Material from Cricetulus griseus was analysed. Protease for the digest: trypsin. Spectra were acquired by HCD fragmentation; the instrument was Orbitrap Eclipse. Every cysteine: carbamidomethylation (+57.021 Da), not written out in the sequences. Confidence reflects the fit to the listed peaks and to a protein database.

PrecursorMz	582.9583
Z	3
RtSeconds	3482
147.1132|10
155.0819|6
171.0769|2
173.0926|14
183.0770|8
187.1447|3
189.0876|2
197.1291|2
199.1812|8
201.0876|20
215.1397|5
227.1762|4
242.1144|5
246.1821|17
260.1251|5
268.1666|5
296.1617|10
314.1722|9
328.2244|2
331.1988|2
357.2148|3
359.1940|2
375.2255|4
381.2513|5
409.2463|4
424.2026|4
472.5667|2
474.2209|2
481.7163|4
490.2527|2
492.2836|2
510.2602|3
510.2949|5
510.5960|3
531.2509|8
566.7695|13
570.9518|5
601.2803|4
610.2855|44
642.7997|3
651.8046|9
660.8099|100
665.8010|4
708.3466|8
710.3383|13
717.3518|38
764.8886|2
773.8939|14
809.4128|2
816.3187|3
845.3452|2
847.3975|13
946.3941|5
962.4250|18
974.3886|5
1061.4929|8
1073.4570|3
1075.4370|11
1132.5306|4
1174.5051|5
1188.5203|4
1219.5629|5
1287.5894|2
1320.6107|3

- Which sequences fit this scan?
  1. EALLTSAVDHGYDEVK, 99%

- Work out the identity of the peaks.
  y1+ = 147.11, y2+ = 246.18, y3+ = 375.23, y4+ = 490.25, y6+ = 710.34, y7+ = 847.40, y7++ = 424.20, y8+ = 962.43, y8++ = 481.72, y9+ = 1061.49, y9++ = 531.25, y10+ = 1132.53, y10++ = 566.77, y11+ = 1219.56, y11++ = 610.29, y12+ = 1320.61, y12++ = 660.81, y13++ = 717.35, y14++ = 773.89, y15++ = 809.41, b2+ = 201.09, b3+ = 314.17, y3-H2O+ = 357.21, y11-H2O++ = 601.28, y12-H2O++ = 651.80, y13-H2O++ = 708.35, y14-H2O++ = 764.89, b2-H2O+ = 183.08, b3-H2O+ = 296.16, b4-H2O+ = 409.25, b5-H2O+ = 510.29, b10-H2O++ = 510.26, a2+ = 173.09, internal TS-H2O = 171.08, internal LT-CO = 187.14, internal TS = 189.09, internal LT-H2O = 197.13, internal LL-CO = 199.18, internal LT = 215.14, internal LL = 227.18, internal TSA-H2O = 242.11, internal TSA = 260.13, internal LLT = 328.22, internal TSAV = 359.19

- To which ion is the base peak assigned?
  m/z 660.8099 is y12++: the last 12 residues (TSAVDHGYDEVK), charge 2+.

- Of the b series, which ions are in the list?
  b2 and b3.

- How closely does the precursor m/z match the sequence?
  Calc. m/z 582.9563, error +3.4 ppm.